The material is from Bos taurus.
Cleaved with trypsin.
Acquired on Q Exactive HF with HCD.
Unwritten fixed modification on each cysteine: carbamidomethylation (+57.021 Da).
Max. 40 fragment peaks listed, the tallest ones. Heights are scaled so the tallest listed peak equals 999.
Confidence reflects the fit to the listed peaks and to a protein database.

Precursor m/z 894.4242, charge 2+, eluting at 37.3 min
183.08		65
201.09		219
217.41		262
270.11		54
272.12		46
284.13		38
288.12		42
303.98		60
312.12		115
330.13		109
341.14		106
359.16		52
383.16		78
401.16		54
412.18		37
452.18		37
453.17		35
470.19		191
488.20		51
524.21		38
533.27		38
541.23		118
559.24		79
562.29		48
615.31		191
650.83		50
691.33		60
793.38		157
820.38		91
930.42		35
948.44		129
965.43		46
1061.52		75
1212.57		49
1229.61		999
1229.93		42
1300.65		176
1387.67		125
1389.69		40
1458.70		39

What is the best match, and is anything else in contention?
  EAEASAPALQEESSVNR	99%

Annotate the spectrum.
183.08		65 [b_2-H2O]
201.09		219 [b_2]
217.41		262 [?]
270.11		54 [EAS-H2O internal]
272.12		46 [AEA internal]
284.13		38 [?]
288.12		42 [EAS internal]
303.98		60 [?]
312.12		115 [b_3-H2O]
330.13		109 [b_3]
341.14		106 [?]
359.16		52 [AEAS internal]
383.16		78 [b_4-H2O]
401.16		54 [b_4]
412.18		37 [?]
452.18		37 [?]
453.17		35 [?]
470.19		191 [b_5-H2O]
488.20		51 [b_5]
524.21		38 [?]
533.27		38 [?]
541.23		118 [b_6-H2O]
559.24		79 [b_6]
562.29		48 [y_5]
615.31		191 [y_11++]
650.83		50 [y_12++]
691.33		60 [y_6]
793.38		157 [?]
820.38		91 [y_7]
930.42		35 [y_8-H2O]
948.44		129 [y_8]
965.43		46 [?]
1061.52		75 [y_9]
1212.57		49 [y_11-NH3]
1229.61		999 [y_11]
1229.93		42 [?]
1300.65		176 [y_12]
1387.67		125 [y_13]
1389.69		40 [?]
1458.70		39 [?]